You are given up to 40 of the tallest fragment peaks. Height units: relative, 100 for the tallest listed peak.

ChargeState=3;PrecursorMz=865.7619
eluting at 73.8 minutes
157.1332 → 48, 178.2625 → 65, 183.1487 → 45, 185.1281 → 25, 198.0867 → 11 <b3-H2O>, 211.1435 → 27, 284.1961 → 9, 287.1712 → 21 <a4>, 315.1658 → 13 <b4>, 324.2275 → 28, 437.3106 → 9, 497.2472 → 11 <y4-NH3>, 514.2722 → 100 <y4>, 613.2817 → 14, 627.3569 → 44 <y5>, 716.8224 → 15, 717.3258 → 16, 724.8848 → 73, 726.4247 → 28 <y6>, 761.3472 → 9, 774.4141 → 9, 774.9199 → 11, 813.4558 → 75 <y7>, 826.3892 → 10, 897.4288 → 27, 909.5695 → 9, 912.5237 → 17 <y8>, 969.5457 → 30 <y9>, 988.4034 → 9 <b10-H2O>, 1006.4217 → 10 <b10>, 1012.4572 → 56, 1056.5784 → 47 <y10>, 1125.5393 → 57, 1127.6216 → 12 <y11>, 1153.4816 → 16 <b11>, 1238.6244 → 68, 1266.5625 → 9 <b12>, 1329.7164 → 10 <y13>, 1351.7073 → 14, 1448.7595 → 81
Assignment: ASGVC[+57.0215]IDSESFLTTASGVSVLPQNR, firm
Mods: carbamidomethylation on C5
Formula: C109H179N31O40S
Monoisotopic mass: 2594.2646 Da
Share of listed intensity explained: 39%
Cleavages seen: 12 of 24
Precursor neutral mass: 2594.264 Da
Likely co-fragmented peptide: AIVPILLDANVSTYDK [z=2] - b2 185.1281, b3 284.1961, y5 613.2817, y7 826.3892, y8 897.4288, y9 1012.4572, y10 1125.5393, y11 1238.6244, y12 1351.7073, y13 1448.7595

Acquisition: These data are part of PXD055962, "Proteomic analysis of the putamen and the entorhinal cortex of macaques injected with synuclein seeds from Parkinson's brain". The sample: organism: Papio (baboon). Digestion of the proteins employed trypsin. Tandem mass spectra were obtained on Orbitrap Fusion Lumos by means of HCD fragmentation.